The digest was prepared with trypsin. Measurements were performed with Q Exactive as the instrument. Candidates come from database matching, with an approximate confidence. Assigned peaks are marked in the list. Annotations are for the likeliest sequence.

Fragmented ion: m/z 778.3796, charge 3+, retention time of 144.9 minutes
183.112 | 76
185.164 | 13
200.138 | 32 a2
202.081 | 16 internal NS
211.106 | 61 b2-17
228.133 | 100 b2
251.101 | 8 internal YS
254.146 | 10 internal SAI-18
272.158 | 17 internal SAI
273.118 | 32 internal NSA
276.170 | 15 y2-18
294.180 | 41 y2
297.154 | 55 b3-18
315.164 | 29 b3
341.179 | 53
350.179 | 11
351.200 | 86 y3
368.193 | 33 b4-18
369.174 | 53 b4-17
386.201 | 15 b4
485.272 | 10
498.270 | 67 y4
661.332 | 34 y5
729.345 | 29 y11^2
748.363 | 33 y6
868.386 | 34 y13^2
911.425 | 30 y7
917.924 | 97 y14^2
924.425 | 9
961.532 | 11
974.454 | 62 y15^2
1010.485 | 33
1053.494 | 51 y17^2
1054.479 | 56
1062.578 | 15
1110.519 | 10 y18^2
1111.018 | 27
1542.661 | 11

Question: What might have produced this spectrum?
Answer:
* LNSAIVYDRDFQYSYFGFK | very high

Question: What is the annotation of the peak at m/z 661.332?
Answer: The ion at m/z 661.332 is y5, corresponding to the last 5 residues (YFGFK), charge 1+.

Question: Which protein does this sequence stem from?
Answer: Ribonucleoside-diphosphate reductase large chain 1 (RNR1, P21524), residues 131 to 149.

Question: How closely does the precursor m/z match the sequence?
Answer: Using the theoretical m/z of 778.3794, one obtains an error of +0.2 ppm.